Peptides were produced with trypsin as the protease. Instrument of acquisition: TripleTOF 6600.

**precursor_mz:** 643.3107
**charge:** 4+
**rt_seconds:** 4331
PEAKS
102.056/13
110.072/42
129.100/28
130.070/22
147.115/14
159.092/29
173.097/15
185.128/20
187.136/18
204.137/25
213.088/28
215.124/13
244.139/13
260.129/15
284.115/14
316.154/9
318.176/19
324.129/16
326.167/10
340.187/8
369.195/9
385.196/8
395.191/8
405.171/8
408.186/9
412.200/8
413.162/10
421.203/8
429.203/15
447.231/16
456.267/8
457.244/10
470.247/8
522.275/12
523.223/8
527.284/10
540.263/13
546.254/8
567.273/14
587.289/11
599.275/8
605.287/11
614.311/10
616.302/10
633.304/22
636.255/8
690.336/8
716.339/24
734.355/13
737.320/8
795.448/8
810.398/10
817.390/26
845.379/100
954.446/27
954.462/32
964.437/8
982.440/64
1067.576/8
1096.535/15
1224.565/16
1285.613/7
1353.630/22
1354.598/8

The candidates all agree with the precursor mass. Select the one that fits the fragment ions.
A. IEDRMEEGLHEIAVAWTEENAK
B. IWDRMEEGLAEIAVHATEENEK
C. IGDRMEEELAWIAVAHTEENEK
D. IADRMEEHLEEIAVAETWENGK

Option D. Count of matched b and y ions: 1 for A, 2 for B, 2 for C and 12 for D.

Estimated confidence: 99%
Annotated peaks: 147.12 = y(1) | 204.14 = y(2) | 318.18 = y(3) | 633.30 = y(5) | 734.36 = y(6) | 185.13 = b(2) | 587.29 = b(5) | 716.34 = b(6) | 845.38 = b(7) | 982.44 = b(8) | 1224.57 = b(10) | 1353.63 = b(11) | 429.20 = y(4)-H2O | 964.44 = b(8)-H2O | 810.40 = b(14)-NH3++ | 817.39 = a(7) | 954.45 = a(8) | 1285.61 = parent++ | 102.06 = imm(E) | 110.07 = imm(H) | 159.09 = imm(W)